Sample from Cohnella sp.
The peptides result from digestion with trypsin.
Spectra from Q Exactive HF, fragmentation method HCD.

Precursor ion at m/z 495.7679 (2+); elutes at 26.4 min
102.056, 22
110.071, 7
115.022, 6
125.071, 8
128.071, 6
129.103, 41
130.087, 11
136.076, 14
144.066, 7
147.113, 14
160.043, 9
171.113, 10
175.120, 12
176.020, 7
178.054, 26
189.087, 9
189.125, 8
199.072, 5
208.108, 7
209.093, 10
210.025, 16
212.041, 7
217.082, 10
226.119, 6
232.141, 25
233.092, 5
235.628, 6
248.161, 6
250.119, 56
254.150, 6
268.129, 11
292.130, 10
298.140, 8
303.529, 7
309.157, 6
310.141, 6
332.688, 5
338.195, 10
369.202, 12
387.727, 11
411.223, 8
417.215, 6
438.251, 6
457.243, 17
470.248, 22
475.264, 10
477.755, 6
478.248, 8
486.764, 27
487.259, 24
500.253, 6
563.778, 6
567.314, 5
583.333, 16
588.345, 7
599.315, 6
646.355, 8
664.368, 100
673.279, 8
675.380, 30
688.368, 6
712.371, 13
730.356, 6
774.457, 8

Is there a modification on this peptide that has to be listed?
No, none to report.

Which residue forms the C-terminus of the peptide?
That is arginine (R).

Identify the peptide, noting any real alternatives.
DTVSLKDGR 99%

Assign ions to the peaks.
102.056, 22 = ?
110.071, 7 = ?
115.022, 6 = ?
125.071, 8 = ?
128.071, 6 = ?
129.103, 41 = ?
130.087, 11 = ?
136.076, 14 = ?
144.066, 7 = ?
147.113, 14 = ?
160.043, 9 = ?
171.113, 10 = ?
175.120, 12 = y1
176.020, 7 = ?
178.054, 26 = ?
189.087, 9 = a2
189.125, 8 = ?
199.072, 5 = b2-H2O
208.108, 7 = ?
209.093, 10 = ?
210.025, 16 = ?
212.041, 7 = ?
217.082, 10 = b2
226.119, 6 = ?
232.141, 25 = y2
233.092, 5 = ?
235.628, 6 = ?
248.161, 6 = ?
250.119, 56 = ?
254.150, 6 = ?
268.129, 11 = ?
292.130, 10 = ?
298.140, 8 = b3-H2O
303.529, 7 = ?
309.157, 6 = ?
310.141, 6 = ?
332.688, 5 = ?
338.195, 10 = y6 2+
369.202, 12 = ?
387.727, 11 = y7 2+
411.223, 8 = ?
417.215, 6 = ?
438.251, 6 = y8 2+
457.243, 17 = ?
470.248, 22 = ?
475.264, 10 = y4
477.755, 6 = ?
478.248, 8 = ?
486.764, 27 = p-H2O 2+
487.259, 24 = ?
500.253, 6 = ?
563.778, 6 = ?
567.314, 5 = ?
583.333, 16 = ?
588.345, 7 = y5
599.315, 6 = ?
646.355, 8 = ?
664.368, 100 = ?
673.279, 8 = ?
675.380, 30 = y6
688.368, 6 = ?
712.371, 13 = ?
730.356, 6 = ?
774.457, 8 = y7

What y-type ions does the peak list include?
y1, y2, y4, y5, y6, y7 and y8.

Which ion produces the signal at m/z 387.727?
m/z 387.727 is labelled y7 2+, which refers to the last 7 residues (VSLKDGR), charge 2+.